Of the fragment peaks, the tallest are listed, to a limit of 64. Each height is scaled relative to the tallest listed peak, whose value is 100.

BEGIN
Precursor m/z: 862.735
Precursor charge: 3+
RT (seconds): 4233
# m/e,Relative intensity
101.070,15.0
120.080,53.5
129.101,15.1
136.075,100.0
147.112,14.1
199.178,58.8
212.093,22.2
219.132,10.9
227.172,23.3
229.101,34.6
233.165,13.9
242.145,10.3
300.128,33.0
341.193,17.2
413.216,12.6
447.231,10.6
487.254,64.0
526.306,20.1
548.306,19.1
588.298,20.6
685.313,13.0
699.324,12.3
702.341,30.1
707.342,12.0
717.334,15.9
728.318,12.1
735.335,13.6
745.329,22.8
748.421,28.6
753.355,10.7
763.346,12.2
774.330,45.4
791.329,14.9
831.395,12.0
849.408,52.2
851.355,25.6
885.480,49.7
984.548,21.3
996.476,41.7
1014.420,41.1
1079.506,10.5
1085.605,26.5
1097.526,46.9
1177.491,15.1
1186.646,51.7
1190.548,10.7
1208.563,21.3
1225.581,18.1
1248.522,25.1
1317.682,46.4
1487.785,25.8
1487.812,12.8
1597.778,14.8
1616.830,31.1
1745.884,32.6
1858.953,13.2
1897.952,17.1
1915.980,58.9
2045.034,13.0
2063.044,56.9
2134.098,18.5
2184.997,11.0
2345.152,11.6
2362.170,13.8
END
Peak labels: 101.070: immonium Q, 120.080: immonium F, 129.101: y1-H2O, 136.075: immonium Y, 147.112: y1, 487.254: y4, 588.298: y5, 685.313: y6-NH3, 702.341: y6, 745.329: b12^2, 831.395: y7-H2O, 849.408: y7, 851.355: b7, 996.476: y8, 1014.420: b8, 1079.506: y9-H2O, 1097.526: y9, 1177.491: b9, 1208.563: y10-NH3, 1225.581: y10, 1248.522: b10
Peptide: [Formyl]-FLDM[Oxidation]GKDYYALQTFFNTPNEK (40%); FLDM[Oxidation]GK[Formyl]DYYALQTFFNTPNEK (35%)
Localization is not certain.

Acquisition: The proteins underwent trypsin digestion.